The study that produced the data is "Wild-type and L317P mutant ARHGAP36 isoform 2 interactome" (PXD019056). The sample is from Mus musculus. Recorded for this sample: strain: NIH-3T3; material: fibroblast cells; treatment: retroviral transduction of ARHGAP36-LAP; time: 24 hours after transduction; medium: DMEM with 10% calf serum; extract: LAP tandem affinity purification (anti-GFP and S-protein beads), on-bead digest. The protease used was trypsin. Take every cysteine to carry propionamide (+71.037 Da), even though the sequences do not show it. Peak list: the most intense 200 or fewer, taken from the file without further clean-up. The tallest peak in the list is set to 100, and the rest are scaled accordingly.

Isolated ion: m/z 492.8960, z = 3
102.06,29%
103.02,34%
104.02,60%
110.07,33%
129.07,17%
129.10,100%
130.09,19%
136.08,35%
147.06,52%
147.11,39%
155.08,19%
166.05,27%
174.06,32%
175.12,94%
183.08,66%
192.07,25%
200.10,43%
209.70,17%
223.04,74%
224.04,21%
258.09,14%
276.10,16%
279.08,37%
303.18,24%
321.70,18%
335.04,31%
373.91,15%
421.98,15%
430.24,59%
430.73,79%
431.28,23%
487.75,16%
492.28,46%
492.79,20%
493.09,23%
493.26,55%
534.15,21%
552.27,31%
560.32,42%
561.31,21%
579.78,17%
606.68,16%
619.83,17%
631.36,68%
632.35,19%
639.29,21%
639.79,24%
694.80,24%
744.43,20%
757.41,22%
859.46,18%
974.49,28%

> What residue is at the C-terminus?
R (arginine).

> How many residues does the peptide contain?
Its length is 12 residues.

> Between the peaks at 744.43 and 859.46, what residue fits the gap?
With a residue mass of 115.03, aspartate (D) matches the gap of 115.03.

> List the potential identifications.
AQCEDDLAEKQR - confident, 99%

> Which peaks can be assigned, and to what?
102.06 [immonium E], 175.12 [y1+], 183.08 [b2-NH3+], 200.10 [b2+], 303.18 [y2+], 430.24 [y7++], 431.28 [y3+], 487.75 [y8++], 534.15 [int. CEDD], 552.27 [y9++], 560.32 [y4+], 561.31 [y4+ iso1], 631.36 [y5+], 639.29 [y10++], 639.79 [y10++ iso1], 694.80 [y11-NH3++], 744.43 [y6+], 859.46 [y7+], 974.49 [y8+]

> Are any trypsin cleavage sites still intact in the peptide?
Number missed: 1, directly after K10.